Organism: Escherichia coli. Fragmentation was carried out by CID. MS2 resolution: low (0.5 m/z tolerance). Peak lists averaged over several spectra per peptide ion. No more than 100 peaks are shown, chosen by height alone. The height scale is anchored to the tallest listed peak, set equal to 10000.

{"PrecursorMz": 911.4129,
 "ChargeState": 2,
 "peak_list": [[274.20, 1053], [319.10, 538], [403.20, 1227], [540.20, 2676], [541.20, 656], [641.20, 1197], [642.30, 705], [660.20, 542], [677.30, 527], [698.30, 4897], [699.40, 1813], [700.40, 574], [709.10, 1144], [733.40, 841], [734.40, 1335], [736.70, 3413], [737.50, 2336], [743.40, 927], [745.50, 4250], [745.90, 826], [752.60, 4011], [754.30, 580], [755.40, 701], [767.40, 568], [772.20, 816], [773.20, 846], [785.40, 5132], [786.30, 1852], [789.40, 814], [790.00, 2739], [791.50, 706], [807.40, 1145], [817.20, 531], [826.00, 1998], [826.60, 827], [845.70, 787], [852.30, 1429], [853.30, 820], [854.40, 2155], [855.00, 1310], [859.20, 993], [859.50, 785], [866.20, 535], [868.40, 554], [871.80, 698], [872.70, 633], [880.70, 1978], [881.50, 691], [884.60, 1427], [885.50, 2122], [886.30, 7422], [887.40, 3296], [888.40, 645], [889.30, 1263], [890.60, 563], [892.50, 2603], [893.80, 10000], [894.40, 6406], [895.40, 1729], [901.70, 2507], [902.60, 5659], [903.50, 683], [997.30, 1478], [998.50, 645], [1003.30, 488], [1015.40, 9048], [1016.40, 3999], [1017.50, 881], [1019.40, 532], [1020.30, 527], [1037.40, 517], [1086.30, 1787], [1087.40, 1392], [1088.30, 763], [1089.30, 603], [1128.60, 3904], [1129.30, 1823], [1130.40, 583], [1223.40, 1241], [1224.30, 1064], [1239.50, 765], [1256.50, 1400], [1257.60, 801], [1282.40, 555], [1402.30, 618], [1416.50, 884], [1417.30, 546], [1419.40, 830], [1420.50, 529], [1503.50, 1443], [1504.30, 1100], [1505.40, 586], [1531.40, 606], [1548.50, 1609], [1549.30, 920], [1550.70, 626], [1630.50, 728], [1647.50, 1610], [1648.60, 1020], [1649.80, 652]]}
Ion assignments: 1015.40 y(9), 886.30 y(8), 902.60 prec-H2O++, 785.40 y(7), 698.30 y(6), 752.60 y(13)++, 1016.40 y(9) iso1, 1128.60 y(10), 887.40 y(8) iso1, 540.20 y(4), 854.40 y(15)++, 826.00 y(14)++, 786.30 y(7) iso1, 699.40 y(6) iso1, 1647.50 b(15), 1548.50 b(14), 1503.50 y(13), 1256.50 y(11), 403.20 y(3), 641.20 y(5), 807.40 b(7), 1504.30 y(13) iso1, 274.20 y(2), 1648.60 b(15) iso1, 743.40 y(13)-H2O++, 1549.30 b(14) iso1, 1416.50 y(12), 1419.40 b(13), 789.40 b(7)-H2O, 1257.60 y(11) iso1, 1239.50 y(11)-NH3, 541.20 y(4) iso1, 767.40 y(7)-H2O, 1282.40 b(12), 868.40 y(8)-H2O, 1417.30 y(12) iso1, 319.10 b(3), 1019.40 b(9)-H2O, 1420.50 b(13) iso1, 677.30 b(6)-NH3, 1037.40 b(9)
Proposed sequence: NGFSC[Carbamidomethyl]QIETSGTHEVR - 0.99
Modifications: carbamidomethylation on C5; Molecular formula: C74H116N24O28S; Calculated mass: 1820.8112 Da; Explained intensity: 50%; Cleavages seen: 15 of 15; Protein's organism: Escherichia coli; Order not fixed by the main ion series: none